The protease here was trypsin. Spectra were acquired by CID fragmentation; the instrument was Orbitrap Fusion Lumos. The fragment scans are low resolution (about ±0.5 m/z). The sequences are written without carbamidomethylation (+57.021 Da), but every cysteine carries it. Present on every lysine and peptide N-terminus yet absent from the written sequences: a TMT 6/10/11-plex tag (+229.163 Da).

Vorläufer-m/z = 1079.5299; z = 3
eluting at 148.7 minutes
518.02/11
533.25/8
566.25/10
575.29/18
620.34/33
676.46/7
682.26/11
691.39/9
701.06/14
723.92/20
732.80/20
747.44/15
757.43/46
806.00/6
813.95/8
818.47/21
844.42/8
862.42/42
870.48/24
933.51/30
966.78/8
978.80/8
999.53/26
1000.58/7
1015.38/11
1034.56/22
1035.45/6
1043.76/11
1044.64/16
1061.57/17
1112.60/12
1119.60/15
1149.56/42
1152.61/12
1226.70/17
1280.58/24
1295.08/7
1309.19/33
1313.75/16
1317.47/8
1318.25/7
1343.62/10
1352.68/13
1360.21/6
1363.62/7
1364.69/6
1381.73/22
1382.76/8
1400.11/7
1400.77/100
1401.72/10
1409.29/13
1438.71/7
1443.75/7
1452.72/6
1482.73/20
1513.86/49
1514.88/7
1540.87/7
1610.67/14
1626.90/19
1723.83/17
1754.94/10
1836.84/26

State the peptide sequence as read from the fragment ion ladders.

The 3+ precursor ion, m/z 1079.5299, has neutral mass 3235.568 Da.

y ladder, starting at 19.018 for water plus a proton, read from the C-terminus:
y(n) 533.25: +514.23 = an unread stretch
y(n) 620.34: +87.09 = S
y(n) 757.43: +137.09 = H
y(n) 870.48: +113.05 = L/I
y(n) 999.53: +129.05 = E
y(n) 1112.60: +113.07 = L/I
y(n) 1226.70: +114.10 = N
y(n) 1313.75: +87.05 = S
y(n) 1400.77: +87.02 = S
y(n) 1513.86: +113.09 = L/I
y(n) 1626.90: +113.04 = L/I
y(n) 1754.94: +128.04 = Q
Subtract the last y ion from the whole peptide (MH+): 1481.64 = an unread stretch

The b ladder begins at 1.007 (a proton) and is read from the N-terminus:
b(n) 575.29: +574.28 = an unread stretch
b(n) 676.46: +101.17 = T
b(n) 747.44: +70.98 = A
b(n) 818.47: +71.03 = A
b(n) 933.51: +115.04 = D
b(n) 1034.56: +101.05 = T
b(n) 1149.56: +115.00 = D
b(n) 1280.58: +131.02 = M
b(n) 1381.73: +101.15 = T
b(n) 1482.73: +101.00 = T
b(n) 1610.67: +127.94 = Q
b(n) 1723.83: +113.16 = L/I
b(n) 1836.84: +113.01 = L/I

The steps fix <574.28>TAADTDMTTQLLSSNLELHS<514.23>, where a mass stands for residues that they leave open. Leu and Ile weigh the same, so both are written L.

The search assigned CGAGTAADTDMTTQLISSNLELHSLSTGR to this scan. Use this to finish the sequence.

574.28: [TMT6plex]-C[Carbamidomethyl]GAG, 574.274 by calculation
514.23: LSTGR, 514.286 by calculation
The peptide's calculated mass is 3235.565 Da.

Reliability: almost certain
Peak identities: y5+ (533.25) | y6+ (620.34) | y7+ (757.43) | y8+ (870.48) | y9+ (999.53) | y10+ (1112.60) | y11+ (1226.70) | y12+ (1313.75) | y13+ (1400.77) | y13++ (701.06) | y14+ (1513.86) | y15+ (1626.90) | y15++ (813.95) | y16+ (1754.94) | y19++ (1044.64) | y21++ (1152.61) | y26++ (1360.21) | b4+ (575.29) | b5+ (676.46) | b6+ (747.44) | b7+ (818.47) | b8+ (933.51) | b9+ (1034.56) | b9++ (518.02) | b10+ (1149.56) | b11+ (1280.58) | b12+ (1381.73) | b13+ (1482.73) | b14+ (1610.67) | b14++ (806.00) | b15+ (1723.83) | b15++ (862.42) | b16+ (1836.84) | b20++ (1119.60) | b23++ (1309.19) | b24++ (1352.68) | b25++ (1409.29) | b26++ (1452.72) | b12-H2O+ (1363.62) | b24-H2O++ (1343.62) | b26-H2O++ (1443.75) | y9+ isotope (1000.58) | b9+ isotope (1035.45) | b12-H2O+ isotope (1364.69) | y13+ isotope (1401.72) | y14+ isotope (1514.88)